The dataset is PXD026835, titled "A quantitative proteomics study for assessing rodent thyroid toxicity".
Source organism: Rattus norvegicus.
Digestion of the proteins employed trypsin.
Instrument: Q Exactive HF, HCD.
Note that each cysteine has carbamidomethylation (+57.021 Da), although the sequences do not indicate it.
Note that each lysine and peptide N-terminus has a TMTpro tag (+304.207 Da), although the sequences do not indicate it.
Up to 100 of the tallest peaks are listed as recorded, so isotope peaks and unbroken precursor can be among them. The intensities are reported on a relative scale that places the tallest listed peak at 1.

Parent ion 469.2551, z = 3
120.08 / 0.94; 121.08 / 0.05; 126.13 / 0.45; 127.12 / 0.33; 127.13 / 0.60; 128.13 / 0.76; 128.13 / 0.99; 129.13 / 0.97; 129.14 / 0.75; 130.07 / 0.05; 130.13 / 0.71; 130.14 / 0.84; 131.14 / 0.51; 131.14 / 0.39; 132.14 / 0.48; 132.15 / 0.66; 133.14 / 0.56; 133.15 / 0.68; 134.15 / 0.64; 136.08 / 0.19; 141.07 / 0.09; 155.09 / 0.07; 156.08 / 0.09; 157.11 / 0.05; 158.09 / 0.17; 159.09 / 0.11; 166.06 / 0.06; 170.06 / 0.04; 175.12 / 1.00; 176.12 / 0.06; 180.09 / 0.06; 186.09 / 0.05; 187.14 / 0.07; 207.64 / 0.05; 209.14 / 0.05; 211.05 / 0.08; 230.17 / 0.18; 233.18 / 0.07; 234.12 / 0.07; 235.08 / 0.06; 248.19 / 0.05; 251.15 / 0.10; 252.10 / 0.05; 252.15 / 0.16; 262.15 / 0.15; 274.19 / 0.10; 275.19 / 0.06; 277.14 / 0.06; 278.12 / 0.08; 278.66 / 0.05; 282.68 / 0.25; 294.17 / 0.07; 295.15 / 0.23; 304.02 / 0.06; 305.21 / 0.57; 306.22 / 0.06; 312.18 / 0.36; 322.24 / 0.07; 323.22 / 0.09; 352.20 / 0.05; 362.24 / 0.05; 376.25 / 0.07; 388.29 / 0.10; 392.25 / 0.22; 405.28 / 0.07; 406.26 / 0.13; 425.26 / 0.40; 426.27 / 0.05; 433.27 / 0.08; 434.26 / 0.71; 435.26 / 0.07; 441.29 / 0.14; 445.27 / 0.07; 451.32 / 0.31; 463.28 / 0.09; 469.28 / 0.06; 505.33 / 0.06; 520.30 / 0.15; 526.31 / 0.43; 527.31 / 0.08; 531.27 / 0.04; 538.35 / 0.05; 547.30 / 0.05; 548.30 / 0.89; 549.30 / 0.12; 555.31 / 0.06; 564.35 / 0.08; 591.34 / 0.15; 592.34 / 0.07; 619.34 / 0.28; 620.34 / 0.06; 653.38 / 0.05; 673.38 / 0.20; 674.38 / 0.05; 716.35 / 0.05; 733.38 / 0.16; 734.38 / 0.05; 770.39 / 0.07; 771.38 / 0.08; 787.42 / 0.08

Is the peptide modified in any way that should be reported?
No.

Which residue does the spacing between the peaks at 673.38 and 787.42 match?
Gap of 114.04 observed, consistent with residue mass 114.04 for asparagine (N).

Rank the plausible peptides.
ENANFTIHR
Reliability: near certain, 99%

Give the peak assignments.
immonium F 120.08, immonium F 13C 121.08, tag reporter 126.13, tag reporter 127.12, tag reporter 127.13, tag reporter 128.13, tag reporter 128.13, tag reporter 129.13, tag reporter 129.14, tag reporter 130.13, tag reporter 130.14, tag reporter 131.14, tag reporter 131.14, tag reporter 132.14, tag reporter 132.15, tag reporter 133.14, tag reporter 133.15, tag reporter 134.15, y1-18 157.11, y1-17 158.09, y1 175.12, y1 13C 176.12, internal NA 186.09, internal IH 251.15, y2-18 294.17, y2-17 295.15, whole tag 305.21, whole tag 13C 306.22, y2 312.18, internal TIH 352.20, a1 406.26, y3 425.26, y3 13C 426.27, b1 434.26, b1 13C 435.26, a2 520.30, y4 526.31, y4 13C 527.31, b2-17 531.27, b2 548.30, b2 13C 549.30, a3 591.34, a3 13C 592.34, b3 619.34, b3 13C 620.34, y5 673.38, y5 13C 674.38, b4-17 716.35, b4 733.38, b4 13C 734.38, y6-17 770.39, y6 787.42

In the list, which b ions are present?
b1, b2, b3 and b4.

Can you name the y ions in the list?
y1, y2, y3, y4, y5 and y6.

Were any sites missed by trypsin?
There are none.